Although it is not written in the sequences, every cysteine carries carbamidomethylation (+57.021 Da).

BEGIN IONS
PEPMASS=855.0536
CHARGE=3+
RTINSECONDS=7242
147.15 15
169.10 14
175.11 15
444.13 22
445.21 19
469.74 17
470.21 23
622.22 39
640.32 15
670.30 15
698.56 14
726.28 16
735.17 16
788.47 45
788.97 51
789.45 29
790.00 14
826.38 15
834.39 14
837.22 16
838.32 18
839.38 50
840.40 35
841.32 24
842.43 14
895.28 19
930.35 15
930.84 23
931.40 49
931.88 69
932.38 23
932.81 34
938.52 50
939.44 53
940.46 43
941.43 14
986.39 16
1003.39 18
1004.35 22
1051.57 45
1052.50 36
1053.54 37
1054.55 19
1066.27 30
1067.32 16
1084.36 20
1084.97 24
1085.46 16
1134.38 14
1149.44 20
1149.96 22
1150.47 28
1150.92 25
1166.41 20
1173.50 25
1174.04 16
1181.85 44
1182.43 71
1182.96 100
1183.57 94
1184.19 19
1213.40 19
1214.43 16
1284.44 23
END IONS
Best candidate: LGLGQAADYNYLAM[Oxidation]GNCITCEGR
Reliability: 90%
Mods: oxidation on M14
Chemical formula: C106H167N31O37S3
Theoretical neutral mass: 2562.1301 Da
Share of listed intensity explained: 16%
Cleavages seen: 10 of 22
Source protein: Unconventional myosin-VIIa (Myo7a, P97479)
Position in protein: 270-292
Organism: Mus musculus
Precursor neutral mass: 2562.139 Da
Residues whose order the peaks leave open: L1-D8, Y11-L12, G15-N16, T19-G22
Fragment ions: 175.11 (y1), 622.22 (y5), 735.17 (y6), 895.28 (y7), 1066.27 (y9), 1213.40 (y10), 1284.44 (y11), 838.32 (y14++), 726.28 (b8), 1003.39 (b10), 640.32 (b12++), 986.39 (b10-NH3), 1166.41 (b11 or b21++), 1067.32 (y9 13C), 1214.43 (y10 13C)

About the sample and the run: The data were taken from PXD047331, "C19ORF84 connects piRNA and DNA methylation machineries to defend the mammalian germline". Species of origin: Mus musculus. The study examines how the piRNA pathway directs DNA methylation of young transposons in the male mouse germline, identifying C19ORF84 as a partner of SPOCD1 that links it to the de novo methylation machinery. Immunoprecipitation-mass spectrometry of tagged germline proteins was used to define interactors; this run is an HA-tagged DNMT3L pull-down. The proteins were cleaved with trypsin. Mass spectrometer: Orbitrap Fusion Lumos. Fragmentation method: HCD. Fragment masses are of low resolution, good to about 0.5 m/z.